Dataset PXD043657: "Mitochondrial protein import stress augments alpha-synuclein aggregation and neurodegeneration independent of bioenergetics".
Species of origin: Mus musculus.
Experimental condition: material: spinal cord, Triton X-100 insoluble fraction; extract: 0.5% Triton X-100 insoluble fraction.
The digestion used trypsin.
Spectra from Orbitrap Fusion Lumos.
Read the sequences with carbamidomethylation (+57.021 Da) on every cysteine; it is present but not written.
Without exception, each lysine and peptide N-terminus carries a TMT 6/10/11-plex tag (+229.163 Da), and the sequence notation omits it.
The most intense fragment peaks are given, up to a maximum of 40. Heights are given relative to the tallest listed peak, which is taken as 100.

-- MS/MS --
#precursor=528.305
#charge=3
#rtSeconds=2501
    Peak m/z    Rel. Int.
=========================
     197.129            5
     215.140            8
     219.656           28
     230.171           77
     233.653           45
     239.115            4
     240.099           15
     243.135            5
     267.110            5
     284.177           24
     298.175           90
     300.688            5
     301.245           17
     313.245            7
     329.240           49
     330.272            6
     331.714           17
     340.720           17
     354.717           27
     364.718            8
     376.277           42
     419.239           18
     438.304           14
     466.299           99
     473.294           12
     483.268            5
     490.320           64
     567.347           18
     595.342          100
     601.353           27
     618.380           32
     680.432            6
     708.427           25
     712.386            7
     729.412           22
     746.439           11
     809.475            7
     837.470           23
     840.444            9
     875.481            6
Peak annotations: 376.277 (y1 +K) | 490.320 (y2 +N) | 618.380 (y3 +Q) | 746.439 (y4 +Q) | 875.481 (y5 +E) | 329.240 (b1 +V) | 466.299 (b2 +H) | 233.653 (b2++) | 595.342 (b3 +E) | 298.175 (b3++) | 708.427 (b4 +L) | 354.717 (b4++) | 837.470 (b5 +E) | 419.239 (b5++) | 483.268 (b6++ +Q) | 473.294 (y2-NH3) | 601.353 (y3-NH3) | 729.412 (y4-NH3) | 301.245 (a1) | 438.304 (a2) | 567.347 (a3) | 680.432 (a4) | 809.475 (a5) | 215.140 (internal-EL-CO) | 239.115 (internal-HE-CO) | 243.135 (internal-EL) | 267.110 (internal-HE) | 230.171 (intact tag)
Proposed peptide: VHELEQQNK
ID confidence: 0.99
Formula: C63[13C]8H117N17[15N]2O21
Bond coverage: 8 of 8
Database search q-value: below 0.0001
Protein's organism: Mus musculus
Precursor neutral mass: 1581.893 Da
Order not shown by the fragments: none